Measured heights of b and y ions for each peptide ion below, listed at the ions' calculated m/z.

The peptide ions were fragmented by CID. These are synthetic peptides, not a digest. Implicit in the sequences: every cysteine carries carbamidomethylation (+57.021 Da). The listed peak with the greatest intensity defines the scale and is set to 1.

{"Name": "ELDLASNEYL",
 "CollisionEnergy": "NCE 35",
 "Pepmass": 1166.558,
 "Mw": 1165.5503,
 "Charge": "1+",
 "m_z": [471.2449,538.2507,542.2820,625.2828,629.3141,696.3199,743.3570,809.4039,872.3996,924.4309,1035.4629,1037.5150],
 "int": [0.01,0.02,0.07,0.08,0.05,0.09,0.06,0.09,0.54,0.05,1.00,0.01],
 "label": ["b(4)","y(4)","b(5)","y(5)","b(6)","y(6)","b(7)","y(7)","b(8)","y(8)","b(9)","y(9)"]}

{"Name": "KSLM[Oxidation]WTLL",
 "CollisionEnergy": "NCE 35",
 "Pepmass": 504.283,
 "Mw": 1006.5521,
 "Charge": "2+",
 "m_z": [245.1860,329.2183,346.2336,382.1940,438.7360,476.2537,532.3130,662.3331,679.3484,763.3807,792.4324,876.4648],
 "int": [0.16,0.03,0.06,0.05,0.28,0.25,0.21,0.15,0.03,0.35,0.01,1.00],
 "label": ["y(2)","b(3)","y(3)","b(6)^2+","b(7)^2+","b(4)","y(4)","b(5)","y(5)","b(6)","y(6)","b(7)"]}

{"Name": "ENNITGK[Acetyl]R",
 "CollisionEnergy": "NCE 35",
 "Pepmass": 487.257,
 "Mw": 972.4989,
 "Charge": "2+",
 "m_z": [175.1190,244.0928,345.2245,358.1357,365.7140,402.2459,471.2198,503.2936,572.2675,616.3777,730.4206],
 "int": [0.05,0.03,0.03,0.04,0.02,0.35,0.11,1.00,0.02,0.07,0.06],
 "label": ["y(1)","b(2)","y(2)","b(3)","y(6)^2+","y(3)","b(4)","y(4)","b(5)","y(5)","y(6)"]}

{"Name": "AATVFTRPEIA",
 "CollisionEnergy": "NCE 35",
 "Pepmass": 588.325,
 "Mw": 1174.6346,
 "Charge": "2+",
 "m_z": [203.1390,244.1292,343.1976,343.6952,417.2294,422.7374,429.2344,466.7636,487.2587,490.2660,517.2875,543.8007,552.8060,686.3832,747.4148,833.4516,844.4676,932.5200,973.5101],
 "int": [0.03,0.19,0.27,0.05,0.02,0.01,0.40,0.02,0.12,0.13,0.05,0.63,0.13,0.37,0.61,1.00,0.02,0.15,0.13],
 "label": ["y(2)","b(3)","b(4)","y(6)^2+","y(7)^2+","b(8)^2+","y(4)","y(8)^2+","b(9)^2+","b(5)","y(9)^2+","b(10)^2+","y(10)^2+","y(6)","b(7)","y(7)","b(8)","y(8)","b(9)"]}

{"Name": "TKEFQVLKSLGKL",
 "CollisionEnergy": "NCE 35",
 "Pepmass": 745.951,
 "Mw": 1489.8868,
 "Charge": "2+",
 "m_z": [230.1499,260.1969,317.2183,359.1925,430.3024,506.2609,517.3344,531.3031,566.8581,587.8452,616.3559,631.3793,634.3195,645.4294,680.4034,695.4268,733.3879,758.5134,846.4720,857.5818,974.5670,985.6404,1061.5990,1132.7089,1174.6830,1231.7045,1261.7515],
 "int": [0.02,0.03,0.04,0.06,0.02,0.04,0.12,0.02,0.02,0.04,0.05,0.11,0.05,0.15,1.00,0.04,0.09,0.12,0.13,0.10,0.10,0.07,0.03,0.14,0.11,0.09,0.15],
 "label": ["b(2)","y(2)","y(3)","b(3)","y(4)","b(4)","y(5)","b(9)^2+","y(10)^2+","b(10)^2+","b(11)^2+","y(11)^2+","b(5)","y(6)","b(12)^2+","y(12)^2+","b(6)","y(7)","b(7)","y(8)","b(8)","y(9)","b(9)","y(10)","b(10)","b(11)","y(11)"]}

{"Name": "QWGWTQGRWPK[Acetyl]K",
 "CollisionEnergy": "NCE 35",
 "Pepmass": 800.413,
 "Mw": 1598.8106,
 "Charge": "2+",
 "m_z": [315.1452,317.2183,372.1666,407.2401,414.2711,471.2694,500.7410,521.7933,558.2460,593.7807,600.3504,614.8329,642.3071,643.3436,659.2936,727.3598,736.3833,756.4515,787.3522,813.4730,844.3737,941.5316,1000.4748,1042.5792,1186.5541,1228.6586,1283.6068,1285.6801,1453.7124,1471.7593],
 "int": [0.13,0.22,0.14,0.01,0.65,0.05,0.09,0.14,0.23,0.03,0.25,0.05,0.38,1.00,0.19,0.80,0.76,0.67,0.25,0.33,0.06,0.39,0.25,0.66,0.41,0.08,0.19,0.40,0.19,0.04],
 "label": ["b(2)","y(2)","b(3)","y(6)^2+","y(3)","y(7)^2+","b(8)^2+","y(8)^2+","b(4)","b(9)^2+","y(4)","y(9)^2+","b(10)^2+","y(10)^2+","b(5)","b(11)^2+","y(11)^2+","y(5)","b(6)","y(6)","b(7)","y(7)","b(8)","y(8)","b(9)","y(9)","b(10)","y(10)","b(11)","y(11)"]}

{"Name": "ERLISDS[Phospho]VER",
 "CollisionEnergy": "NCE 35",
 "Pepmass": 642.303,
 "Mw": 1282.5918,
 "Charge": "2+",
 "m_z": [286.1510,300.1792,304.1616,343.1313,357.6927,386.6473,399.2350,403.2299,441.1919,443.1893,490.7261,499.7314,512.3191,555.2474,570.2283,577.7819,599.3511,685.2552,714.3781,772.2873,881.3765,885.3713,980.4448,998.4554,1109.4874],
 "int": [0.22,0.03,0.22,0.09,0.29,0.05,0.34,0.55,0.05,0.06,0.08,0.07,0.89,0.06,0.84,1.00,0.50,0.12,0.91,0.65,0.03,0.22,0.03,0.20,0.16],
 "label": ["b(2)","b(5)^2+","y(2)","y(5)^2+","b(6)^2+","y(6)^2+","b(3)","y(3)","b(7)^2+","y(7)^2+","b(8)^2+","y(8)^2+","b(4)","b(9)^2+","y(4)","y(9)^2+","b(5)","y(5)","b(6)","y(6)","b(7)","y(7)","b(8)","y(8)","b(9)"]}

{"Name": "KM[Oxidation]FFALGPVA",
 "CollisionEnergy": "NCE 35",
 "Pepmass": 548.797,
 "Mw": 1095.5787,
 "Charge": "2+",
 "m_z": [276.1376,286.1761,343.1976,406.2122,423.2061,454.7386,456.2816,504.2728,527.3188,570.2745,641.3116,674.3872,754.3956,811.4171,821.4556,908.4698,1007.5383],
 "int": [0.02,0.13,0.36,0.03,0.05,0.33,0.38,1.00,0.43,0.14,0.29,0.05,0.72,0.33,0.04,0.02,0.02],
 "label": ["b(2)","y(3)","y(4)","b(7)^2+","b(3)","b(8)^2+","y(5)","b(9)^2+","y(6)","b(4)","b(5)","y(7)","b(6)","b(7)","y(8)","b(8)","b(9)"]}

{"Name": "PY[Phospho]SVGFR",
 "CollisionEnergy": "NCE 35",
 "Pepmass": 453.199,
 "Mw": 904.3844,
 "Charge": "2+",
 "m_z": [175.1190,322.1874,341.0897,379.2088,404.6731,428.1217,478.2773,527.1901,565.3093,584.2116,731.2800,808.3389],
 "int": [0.14,0.06,0.50,0.42,0.02,0.16,0.15,0.13,1.00,0.06,0.06,0.43],
 "label": ["y(1)","y(2)","b(2)","y(3)","y(6)^2+","b(3)","y(4)","b(4)","y(5)","b(5)","b(6)","y(6)"]}

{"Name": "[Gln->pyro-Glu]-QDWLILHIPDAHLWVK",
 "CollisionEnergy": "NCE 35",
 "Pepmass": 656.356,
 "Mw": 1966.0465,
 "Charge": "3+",
 "m_z": [227.0663,246.1812,273.1759,341.7054,377.2239,413.1456,432.2605,445.2320,483.2638,501.7740,526.2296,539.8058,545.3446,550.3004,608.3353,639.3137,643.3324,664.8773,682.4035,711.8619,721.4194,752.3978,753.4406,768.4039,777.9614,861.4435,868.4676,871.0010,889.4567,910.9778,928.5145,965.5203,1002.5407,1078.6044,1214.6205,1215.6633,1285.6576],
 "int": [0.02,0.05,0.01,0.07,0.40,0.41,0.10,0.02,0.31,0.03,0.55,0.17,0.15,0.06,0.43,0.73,0.03,0.08,0.07,0.13,1.00,0.05,0.10,0.13,0.30,0.12,0.07,0.03,0.11,0.21,0.03,0.75,0.15,0.14,0.19,0.14,0.02],
 "label": ["b(2)","y(2)","y(4)^2+","y(5)^2+","y(6)^2+","b(3)","y(3)","b(7)^2+","y(8)^2+","b(8)^2+","b(4)","y(9)^2+","y(4)","b(9)^2+","y(10)^2+","b(5)","b(11)^2+","y(11)^2+","y(5)","b(12)^2+","y(12)^2+","b(6)","y(6)","b(13)^2+","y(13)^2+","b(14)^2+","y(7)","y(14)^2+","b(7)","b(15)^2+","y(15)^2+","y(8)","b(8)","y(9)","b(10)","y(10)","b(11)"]}